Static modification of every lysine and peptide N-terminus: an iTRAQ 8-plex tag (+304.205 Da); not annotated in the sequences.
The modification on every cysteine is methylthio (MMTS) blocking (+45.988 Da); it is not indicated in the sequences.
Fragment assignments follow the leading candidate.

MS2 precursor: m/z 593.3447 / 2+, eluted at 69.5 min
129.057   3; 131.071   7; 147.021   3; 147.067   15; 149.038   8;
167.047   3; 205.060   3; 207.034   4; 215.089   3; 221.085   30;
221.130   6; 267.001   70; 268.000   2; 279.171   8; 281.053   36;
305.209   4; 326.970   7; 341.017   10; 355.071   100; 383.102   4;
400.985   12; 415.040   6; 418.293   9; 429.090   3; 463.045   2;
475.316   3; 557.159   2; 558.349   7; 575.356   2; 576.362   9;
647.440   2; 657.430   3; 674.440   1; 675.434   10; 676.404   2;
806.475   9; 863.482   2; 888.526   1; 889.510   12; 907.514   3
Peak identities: 279.171 [y2], 418.293 [b1], 475.316 [b2], 576.362 [b3], 675.434 [b4], 806.475 [b5], 907.514 [b6], 558.349 [b3-H2O], 657.430 [b4-H2O], 889.510 [b6-H2O], 647.440 [a4]
Peptide call: IGTVMTFL 0.99
Elemental formula: C48[13C]7H92N11[15N]O14S; Precursor mass error: -2.8 ppm; Share of listed intensity explained: 18%; Cleavages seen: 6 of 7; Order not shown by the fragments: F7-L8

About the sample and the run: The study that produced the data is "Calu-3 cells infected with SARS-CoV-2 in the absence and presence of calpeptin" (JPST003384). The specimen is from Homo sapiens. Conditions of this sample: strain: Calu-3; material: cells. Proteins were subjected to digestion with trypsin. Acquisition was done on TripleTOF 5600.